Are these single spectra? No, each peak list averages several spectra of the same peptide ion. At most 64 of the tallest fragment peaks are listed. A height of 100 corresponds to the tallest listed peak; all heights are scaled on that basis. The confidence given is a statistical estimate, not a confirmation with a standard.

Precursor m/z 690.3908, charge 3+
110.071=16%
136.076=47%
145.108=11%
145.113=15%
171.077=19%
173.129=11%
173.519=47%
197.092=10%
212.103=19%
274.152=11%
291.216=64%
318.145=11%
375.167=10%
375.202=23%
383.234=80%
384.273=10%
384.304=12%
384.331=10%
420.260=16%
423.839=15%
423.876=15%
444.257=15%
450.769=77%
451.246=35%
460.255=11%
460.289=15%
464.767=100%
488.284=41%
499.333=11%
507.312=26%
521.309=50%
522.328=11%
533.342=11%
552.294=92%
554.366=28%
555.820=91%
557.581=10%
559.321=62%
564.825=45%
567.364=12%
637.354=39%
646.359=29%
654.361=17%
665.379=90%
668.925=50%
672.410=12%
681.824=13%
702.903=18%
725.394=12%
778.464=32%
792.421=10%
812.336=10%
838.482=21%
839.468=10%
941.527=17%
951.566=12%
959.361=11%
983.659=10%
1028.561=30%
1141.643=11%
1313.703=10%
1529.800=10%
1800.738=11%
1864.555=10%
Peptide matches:
  [iTRAQ4plex]-K[iTRAQ4plex]HPNYISYIITC[Carbamidomethyl]K[iTRAQ4plex]	99%
Modified residues: an iTRAQ 4-plex tag on the N-terminus, an iTRAQ 4-plex tag on K1, carbamidomethylation on C12 and an iTRAQ 4-plex tag on K13
Molecular formula: C87[13C]9H153N22[15N]3O23S
Calculated mass: 2068.1505 Da
Explained intensity: 56%
Marked peaks: {"110.07": "immonium H", "136.08": "immonium Y", "145.11": "cleaved tag", "212.10": "int(PN)", "291.22": "y1", "375.17": "int(PNY)", "383.23": "b4^2", "451.25": "y2", "464.77": "b5^2", "521.31": "b6^2", "552.29": "y3", "554.37": "b2", "555.82": "b7-H2O^2", "564.83": "b7^2", "637.35": "b8-H2O^2", "646.36": "b8^2", "665.38": "y4", "702.90": "b9^2", "778.46": "y5", "941.53": "y6", "1028.56": "y7", "1141.64": "y8"}

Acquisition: Origin (species): Plasmodium falciparum. Fragmented using HCD.